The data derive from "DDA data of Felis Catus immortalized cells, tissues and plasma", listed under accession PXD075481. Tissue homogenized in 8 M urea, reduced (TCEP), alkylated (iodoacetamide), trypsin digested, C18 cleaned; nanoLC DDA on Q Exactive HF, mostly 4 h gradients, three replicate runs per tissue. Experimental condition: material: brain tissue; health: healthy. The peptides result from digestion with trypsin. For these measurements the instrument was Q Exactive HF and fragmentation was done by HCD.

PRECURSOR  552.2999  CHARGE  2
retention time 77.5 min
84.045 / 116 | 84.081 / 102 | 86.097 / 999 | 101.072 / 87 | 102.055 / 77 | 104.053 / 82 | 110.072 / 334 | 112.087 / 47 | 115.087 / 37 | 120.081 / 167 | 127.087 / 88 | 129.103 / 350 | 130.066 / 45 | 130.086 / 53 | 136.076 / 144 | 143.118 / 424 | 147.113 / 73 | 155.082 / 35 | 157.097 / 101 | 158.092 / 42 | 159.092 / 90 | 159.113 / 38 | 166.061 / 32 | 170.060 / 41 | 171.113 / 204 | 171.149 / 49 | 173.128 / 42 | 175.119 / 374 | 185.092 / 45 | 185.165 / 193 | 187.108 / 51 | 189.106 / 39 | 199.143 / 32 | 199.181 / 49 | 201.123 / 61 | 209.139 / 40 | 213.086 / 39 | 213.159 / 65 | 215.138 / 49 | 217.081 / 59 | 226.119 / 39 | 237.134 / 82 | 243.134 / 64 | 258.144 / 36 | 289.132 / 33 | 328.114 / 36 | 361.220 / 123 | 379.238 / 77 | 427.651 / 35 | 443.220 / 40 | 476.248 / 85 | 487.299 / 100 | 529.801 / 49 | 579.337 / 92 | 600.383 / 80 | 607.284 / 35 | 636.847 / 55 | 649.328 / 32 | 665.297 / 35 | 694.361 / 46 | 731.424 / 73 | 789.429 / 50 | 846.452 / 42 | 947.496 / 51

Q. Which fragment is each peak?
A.
y1: 175.119
y4: 487.299
y5: 600.383
y6: 731.424
y7: 846.452
y8: 947.496
b2: 157.097
b3: 258.144
y1-NH3: 158.092
a2: 129.103
Q-NH3 immonium: 84.045
L/I immonium: 86.097
Q immonium: 101.072
M immonium: 104.053
R-NH3 immonium: 112.087

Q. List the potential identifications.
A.
1. GVTDMLAQIR (99%)

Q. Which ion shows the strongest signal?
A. m/z 86.097 is labelled L/I immonium, which refers to the immonium ion of leucine or isoleucine.

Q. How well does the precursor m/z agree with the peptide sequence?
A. From the calculated m/z, 552.2975, an error of +4.3 ppm follows.

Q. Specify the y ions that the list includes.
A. y1, y4, y5, y6, y7 and y8.

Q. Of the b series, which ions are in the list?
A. b2 and b3.